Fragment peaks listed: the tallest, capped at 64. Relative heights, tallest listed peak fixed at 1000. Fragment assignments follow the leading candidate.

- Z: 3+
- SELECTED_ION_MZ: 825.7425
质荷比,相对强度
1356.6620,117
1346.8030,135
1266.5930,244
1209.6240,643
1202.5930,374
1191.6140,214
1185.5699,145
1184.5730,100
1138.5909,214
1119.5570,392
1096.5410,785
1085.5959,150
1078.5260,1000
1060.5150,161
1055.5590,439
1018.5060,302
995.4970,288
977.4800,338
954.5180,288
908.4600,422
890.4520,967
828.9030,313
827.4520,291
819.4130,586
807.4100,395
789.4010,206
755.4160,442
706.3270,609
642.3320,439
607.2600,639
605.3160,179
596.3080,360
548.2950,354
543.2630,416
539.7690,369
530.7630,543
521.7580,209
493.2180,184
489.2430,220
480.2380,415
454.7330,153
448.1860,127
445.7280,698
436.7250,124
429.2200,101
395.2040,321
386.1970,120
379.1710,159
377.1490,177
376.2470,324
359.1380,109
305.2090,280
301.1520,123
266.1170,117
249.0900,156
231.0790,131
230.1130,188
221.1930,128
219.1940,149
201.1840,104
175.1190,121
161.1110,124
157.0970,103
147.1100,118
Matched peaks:
m/z 175.1190: y1
m/z 230.1130: int TQ
m/z 231.0790: int M(+15.99)T-18
m/z 249.0900: int M(+15.99)T
m/z 301.1520: int TQA
m/z 359.1380: int M(+15.99)TQ-18
m/z 376.2470: b1
m/z 377.1490: int M(+15.99)TQ
m/z 379.1710: y3
m/z 429.2200: y4-64
m/z 445.7280: y8^2
m/z 448.1860: int M(+15.99)TQA
m/z 493.2180: y4
m/z 543.2630: y5-64
m/z 548.2950: b3
m/z 605.3160: b4
m/z 607.2600: y5
m/z 642.3320: y6-64
m/z 706.3270: y6
m/z 755.4160: y7-64
m/z 789.4010: b6-18
m/z 807.4100: b6
m/z 819.4130: y7
m/z 890.4520: y8
m/z 908.4600: b7
m/z 977.4800: b8-18
m/z 995.4970: b8
m/z 1018.5060: y9
m/z 1055.5590: y10-64
m/z 1078.5260: b9-18
m/z 1096.5410: b9
m/z 1119.5570: y10
m/z 1191.6140: b10-18
m/z 1202.5930: y11-64
m/z 1209.6240: b10
m/z 1266.5930: y11
m/z 1356.6620: b11
Ranking:
* (+304.21)-AGDGTTTSTIM(+15.99)TQALVNNGM(+15.99)R: 99%
Precursor mass error: +0.4 ppm; Matched intensity: 70%; Taxon: Phaeodactylum tricornutum

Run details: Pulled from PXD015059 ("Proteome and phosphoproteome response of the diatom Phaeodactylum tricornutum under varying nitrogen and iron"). The origin of the sample is Phaeodactylum tricornutum. Conditions of this sample: material: cells. Peptides were generated by digestion with trypsin. Instrument = LTQ Orbitrap Velos.